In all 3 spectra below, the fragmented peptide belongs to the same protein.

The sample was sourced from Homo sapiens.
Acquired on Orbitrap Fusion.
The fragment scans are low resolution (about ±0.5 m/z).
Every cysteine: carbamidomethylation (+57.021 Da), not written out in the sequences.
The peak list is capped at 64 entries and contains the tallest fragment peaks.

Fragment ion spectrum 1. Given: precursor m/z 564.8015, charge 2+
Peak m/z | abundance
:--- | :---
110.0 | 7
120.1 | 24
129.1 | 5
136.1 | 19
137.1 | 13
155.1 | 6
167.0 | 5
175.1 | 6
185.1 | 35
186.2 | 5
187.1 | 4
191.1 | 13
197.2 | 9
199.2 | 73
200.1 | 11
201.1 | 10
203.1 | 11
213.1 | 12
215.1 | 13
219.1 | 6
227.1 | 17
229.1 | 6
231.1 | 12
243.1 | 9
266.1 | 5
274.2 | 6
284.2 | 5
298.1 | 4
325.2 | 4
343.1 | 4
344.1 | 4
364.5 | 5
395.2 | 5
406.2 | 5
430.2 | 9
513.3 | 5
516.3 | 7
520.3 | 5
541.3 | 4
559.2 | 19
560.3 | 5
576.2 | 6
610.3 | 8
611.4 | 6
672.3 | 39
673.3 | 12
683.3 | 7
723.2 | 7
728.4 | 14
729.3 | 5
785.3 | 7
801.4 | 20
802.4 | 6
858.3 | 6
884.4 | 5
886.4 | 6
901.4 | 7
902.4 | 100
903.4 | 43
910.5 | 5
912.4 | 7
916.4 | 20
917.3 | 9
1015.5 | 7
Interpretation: LITEIENMR[Label:13C(6)15N(4)]
Estimated confidence: 99%
Alternative assignments: -
Peak identities: 167.0 y1-H2O; 185.1 y1; 199.2 a2; 227.1 b2; 298.1 y2-H2O; 430.2 y3; 541.3 y4-H2O; 559.2 y4; 560.3 y4 iso1; 672.3 y5; 673.3 y5 iso1; 801.4 y6; 802.4 y6 iso1; 884.4 y7-H2O; 902.4 y7; 903.4 y7 iso1; 1015.5 y8

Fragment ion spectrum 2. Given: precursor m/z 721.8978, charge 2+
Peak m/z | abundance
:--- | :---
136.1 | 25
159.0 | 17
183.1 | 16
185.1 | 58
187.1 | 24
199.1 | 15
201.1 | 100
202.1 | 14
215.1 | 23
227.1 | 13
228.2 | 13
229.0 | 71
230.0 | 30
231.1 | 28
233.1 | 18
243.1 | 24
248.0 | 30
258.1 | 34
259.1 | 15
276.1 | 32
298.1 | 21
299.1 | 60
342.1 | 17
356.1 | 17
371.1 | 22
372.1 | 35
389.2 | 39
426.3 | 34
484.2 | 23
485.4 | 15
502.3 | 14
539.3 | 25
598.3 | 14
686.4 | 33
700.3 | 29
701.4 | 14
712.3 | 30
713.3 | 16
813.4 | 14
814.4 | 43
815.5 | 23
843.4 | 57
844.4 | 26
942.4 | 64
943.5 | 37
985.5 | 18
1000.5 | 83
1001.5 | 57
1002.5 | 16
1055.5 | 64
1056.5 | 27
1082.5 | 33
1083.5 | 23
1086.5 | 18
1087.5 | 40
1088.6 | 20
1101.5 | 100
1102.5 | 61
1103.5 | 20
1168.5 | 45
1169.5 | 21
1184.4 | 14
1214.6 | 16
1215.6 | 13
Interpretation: DLLTGEQFIQLR[Label:13C(6)15N(4)]
Estimated confidence: 99%
Alternative assignments: -
Peak identities: 185.1 y1; 201.1 a2; 229.0 b2; 298.1 y2; 342.1 b3; 426.3 y3; 539.3 y4; 686.4 y5; 814.4 y6; 815.5 y6 iso1; 943.5 y7; 1000.5 y8; 1001.5 y8 iso1; 1101.5 y9; 1102.5 y9 iso1; 1214.6 y10; 1215.6 y10 iso1

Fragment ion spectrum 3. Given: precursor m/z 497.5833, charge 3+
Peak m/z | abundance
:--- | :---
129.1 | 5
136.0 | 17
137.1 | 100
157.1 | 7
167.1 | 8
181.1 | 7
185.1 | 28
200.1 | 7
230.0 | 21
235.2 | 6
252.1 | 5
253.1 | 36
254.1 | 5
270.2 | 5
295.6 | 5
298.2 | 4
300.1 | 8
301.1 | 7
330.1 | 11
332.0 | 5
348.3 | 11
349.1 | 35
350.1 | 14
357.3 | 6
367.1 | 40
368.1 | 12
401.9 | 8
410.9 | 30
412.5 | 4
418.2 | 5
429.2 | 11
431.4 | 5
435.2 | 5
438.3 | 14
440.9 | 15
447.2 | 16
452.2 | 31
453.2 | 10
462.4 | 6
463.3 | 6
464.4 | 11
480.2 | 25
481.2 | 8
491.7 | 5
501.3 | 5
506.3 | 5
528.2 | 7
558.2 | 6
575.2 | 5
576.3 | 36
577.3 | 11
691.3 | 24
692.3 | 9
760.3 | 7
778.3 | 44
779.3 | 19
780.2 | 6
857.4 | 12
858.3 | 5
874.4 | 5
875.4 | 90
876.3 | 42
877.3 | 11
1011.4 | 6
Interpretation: HDNIK[Label:13C(6)15N(2)]PSDEVYR[Label:13C(6)15N(4)]
Estimated confidence: 99%
Alternative assignments: -
Peak identities: 136.0 imm Y; 167.1 y1-H2O; 185.1 y1; 253.1 b2; 330.1 y2-H2O; 348.3 y2 or b6-H2O^2+; 349.1 b3-H2O or b9^3+; 357.3 b6^2+; 367.1 b3; 368.1 b3 iso1; 429.2 y3-H2O or y7-H2O^2+; 438.3 y7^2+; 447.2 y3; 452.2 y11^3+ or a4; 480.2 b4; 481.2 b4 iso1; 506.3 y8^2+; 558.2 y4-H2O; 576.3 y4; 577.3 y4 iso1; 691.3 y5; 692.3 y5 iso1; 760.3 y6-H2O; 778.3 y6; 779.3 y6 iso1; 857.4 y7-H2O; 875.4 y7; 876.3 y7 iso1; 1011.4 y8

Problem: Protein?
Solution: Pre-mRNA-processing factor 39 (PRPF39, Q86UA1).

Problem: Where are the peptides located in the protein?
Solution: HDNIKPSDEVYR (142-153), DLLTGEQFIQLR (258-269), LITEIENMR (302-310).

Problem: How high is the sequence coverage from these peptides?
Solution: Coverage: 33 of 669 residues, 5%.